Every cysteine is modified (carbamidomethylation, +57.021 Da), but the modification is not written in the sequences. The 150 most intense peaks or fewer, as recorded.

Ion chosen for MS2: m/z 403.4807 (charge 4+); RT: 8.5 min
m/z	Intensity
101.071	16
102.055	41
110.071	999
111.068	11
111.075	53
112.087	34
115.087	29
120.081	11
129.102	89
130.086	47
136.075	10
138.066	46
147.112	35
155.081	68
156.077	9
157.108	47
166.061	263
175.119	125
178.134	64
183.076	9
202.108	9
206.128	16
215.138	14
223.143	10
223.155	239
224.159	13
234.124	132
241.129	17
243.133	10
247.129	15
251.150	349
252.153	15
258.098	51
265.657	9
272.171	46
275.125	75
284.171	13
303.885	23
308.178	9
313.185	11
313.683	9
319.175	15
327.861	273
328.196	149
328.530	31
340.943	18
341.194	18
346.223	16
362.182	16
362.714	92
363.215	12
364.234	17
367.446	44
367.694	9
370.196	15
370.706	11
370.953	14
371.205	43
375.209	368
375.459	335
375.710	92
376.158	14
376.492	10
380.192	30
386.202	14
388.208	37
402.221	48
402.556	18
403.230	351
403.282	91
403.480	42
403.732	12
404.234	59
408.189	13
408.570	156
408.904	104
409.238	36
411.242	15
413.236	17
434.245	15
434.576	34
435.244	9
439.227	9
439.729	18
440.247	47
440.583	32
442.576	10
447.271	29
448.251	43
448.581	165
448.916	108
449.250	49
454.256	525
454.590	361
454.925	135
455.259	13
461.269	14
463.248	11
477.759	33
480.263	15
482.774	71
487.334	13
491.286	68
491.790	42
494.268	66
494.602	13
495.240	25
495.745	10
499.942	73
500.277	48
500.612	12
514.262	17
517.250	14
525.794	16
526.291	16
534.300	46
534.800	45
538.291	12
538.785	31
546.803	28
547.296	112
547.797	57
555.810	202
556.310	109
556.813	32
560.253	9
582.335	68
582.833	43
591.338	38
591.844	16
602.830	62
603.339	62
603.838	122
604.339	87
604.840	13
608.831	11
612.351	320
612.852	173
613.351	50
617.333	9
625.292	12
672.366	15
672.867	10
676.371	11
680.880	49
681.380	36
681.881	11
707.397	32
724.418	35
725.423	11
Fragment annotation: y_1 +R = 175.119, y_2 +P = 272.171, y_6 = 724.418, y_6^2 = 362.714, y_8^2 +TR = 491.286, y_8^3 = 327.861, y_9^2 +E = 555.810, y_10^2 +L = 612.351, y_10^3 = 408.570, y_11^2 +H = 680.880, y_11^3 = 454.256, y_11^4 = 340.943, y_12^3 +H = 499.942, y_12^4 = 375.209, b_2 +IH = 251.150, b_3 +H = 388.208, y_1-18 = 157.108, y_3-17 = 411.242, y_3-17^2 = 206.128, y_6-17 = 707.397, y_8-17^2 = 482.774, y_9-18^2 = 546.803, y_9-17^2 = 547.296, y_10-17^2 = 603.838, y_11-17^2 = 672.366, b_3-18 = 370.196, a_2 = 223.155, prec^4 = 403.480, internal-LE-28 = 215.138, internal-LE = 243.133, internal-HH-28 = 247.129, internal-HH = 275.125, internal-HLE-18 = 362.182, internal-HLE = 380.192, internal-HHLE = 517.250, immonium Q = 101.071, immonium E = 102.055, immonium H = 110.071, immonium R-17 = 112.087, immonium H isotope = 111.075, a_2 isotope = 224.159, b_2 isotope = 252.153, y_8^3 isotope = 328.196, y_8^3 2nd isotope = 328.530, y_11^4 isotope = 341.194, y_6^2 isotope = 363.215, y_12^4 isotope = 375.459, y_12^4 2nd isotope = 375.710, prec^4 isotope = 403.732, y_10^3 isotope = 408.904, y_10^3 2nd isotope = 409.238, y_11^3 isotope = 454.590, y_11^3 2nd isotope = 454.925, y_11^3 3rd isotope = 455.259, y_8^2 isotope = 491.790, y_12^3 isotope = 500.277, y_12^3 2nd isotope = 500.612, y_9-17^2 isotope = 547.797, y_9^2 isotope = 556.310, y_9^2 2nd isotope = 556.813, y_10-17^2 isotope = 604.339, y_10-17^2 2nd isotope = 604.840, y_10^2 isotope = 612.852, y_10^2 2nd isotope = 613.351, y_11-17^2 isotope = 672.867, y_11^2 isotope = 681.380, y_11^2 2nd isotope = 681.881, y_6 isotope = 725.423
Best hit: IHHLETRPAQRPR
ID confidence: confident
Alternatives: nothing close
Mods: none | Monoisotopic mass: 1609.8913 Da | Precursor mass error: +1.5 ppm | Source protein: Tyrosine 3-monooxygenase (TH, P07101) | Protein positions: 141-153 | Measured neutral mass: 1609.894 Da

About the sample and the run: In terms of species, the sample is from Homo sapiens. The sample: material: right atrium biopsy; clinical group: mitral valve regurgitation; fraction: 1. The digest was prepared with trypsin. Fragment spectra were generated by HCD and measured on Q Exactive.